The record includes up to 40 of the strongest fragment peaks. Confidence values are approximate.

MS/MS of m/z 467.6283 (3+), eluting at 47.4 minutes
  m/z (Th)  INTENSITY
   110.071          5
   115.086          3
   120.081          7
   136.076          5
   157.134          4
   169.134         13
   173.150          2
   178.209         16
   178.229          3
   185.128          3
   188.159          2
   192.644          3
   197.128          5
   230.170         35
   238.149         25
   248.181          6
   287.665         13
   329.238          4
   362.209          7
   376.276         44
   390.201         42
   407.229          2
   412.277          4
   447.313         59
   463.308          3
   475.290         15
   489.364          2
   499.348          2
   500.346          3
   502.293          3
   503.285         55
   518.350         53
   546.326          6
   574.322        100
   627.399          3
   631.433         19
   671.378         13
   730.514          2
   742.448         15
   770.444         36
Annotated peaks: y1 +K(+229.16) (376.276), y2 +A (447.313), y3 +A (518.350), y4 +L (631.433), b1 +(+229.16)-C(+57.02) (390.201), b2 +I (503.285), b3 +A (574.322), b4 +P (671.378), b5 +V (770.444), a1 (362.209), a2 (475.290), a3 (546.326), a5 (742.448), internal IA-CO (157.134), internal PV-CO (169.134), internal IA (185.128), internal PV (197.128), tag ion (230.170)
Candidates, best first:
1) (+229.16)-C(+57.02)IAPVLAAK(+229.16) (confidence 99%)
Modifications: a TMT 6/10/11-plex tag on the N-terminus, carbamidomethylation on C1 and a TMT 6/10/11-plex tag on K9; Monoisotopic mass: 1399.8627 Da; Mass error: +0.3 ppm; Intensity explained: 81%; Bonds covered: 8 of 8; Residues the ladder does not order: none

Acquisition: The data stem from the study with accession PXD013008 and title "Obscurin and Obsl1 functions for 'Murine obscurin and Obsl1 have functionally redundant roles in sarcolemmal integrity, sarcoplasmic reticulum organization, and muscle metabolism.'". Organism: Mus musculus. Sample details: run type: fraction series; material: soleus muscle. The protease here was trypsin. These are HCD spectra acquired on LTQ Orbitrap Elite.